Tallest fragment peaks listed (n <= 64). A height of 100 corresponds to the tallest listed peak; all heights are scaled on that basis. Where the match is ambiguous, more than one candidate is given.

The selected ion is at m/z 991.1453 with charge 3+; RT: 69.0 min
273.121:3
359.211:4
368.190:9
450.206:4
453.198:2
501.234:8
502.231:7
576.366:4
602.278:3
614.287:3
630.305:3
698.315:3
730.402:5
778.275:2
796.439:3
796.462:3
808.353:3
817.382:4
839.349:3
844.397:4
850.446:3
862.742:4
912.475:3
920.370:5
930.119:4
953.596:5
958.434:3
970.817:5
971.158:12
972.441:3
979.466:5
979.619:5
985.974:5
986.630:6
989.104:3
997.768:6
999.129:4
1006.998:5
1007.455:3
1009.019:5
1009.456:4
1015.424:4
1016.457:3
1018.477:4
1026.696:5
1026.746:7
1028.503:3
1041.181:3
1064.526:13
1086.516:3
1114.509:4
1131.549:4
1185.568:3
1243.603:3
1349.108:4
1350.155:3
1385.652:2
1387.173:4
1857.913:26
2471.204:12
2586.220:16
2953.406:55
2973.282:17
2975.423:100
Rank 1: GQSIDTNQNGVPDELESYLDKTYEKK 90%
Modified residues: none; Formula: C127H199N33O49; Monoisotopic mass: 2970.4094 Da; Error: +1.6 ppm; Intensity explained: 25%; Cleavages seen: 10 of 25; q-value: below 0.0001; Neutral mass: 2970.414 Da; Stretches of unproven order: G1-S3, N7-Q8, P12-D20, K21-E24
Fragment matches: 273.121 -> b3, 368.190 -> b4-H2O, 501.234 -> b5, 602.278 -> b6, 698.315 -> b7-H2O, 796.462 -> y6, 958.434 -> b9, 1015.424 -> b10, 1064.526 -> y18²⁺, 1086.516 -> a11, 1114.509 -> b11, 1185.568 -> y20²⁺, 1349.108 -> b24²⁺, 1350.155 -> y23²⁺, 1857.913 -> y15, 2471.204 -> y21, 2586.220 -> y22

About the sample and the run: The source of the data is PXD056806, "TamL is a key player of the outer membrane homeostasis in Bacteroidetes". Taxonomy: Flavobacterium johnsoniae. The peptides come from proteins digested with trypsin. For these measurements the instrument was timsTOF Pro.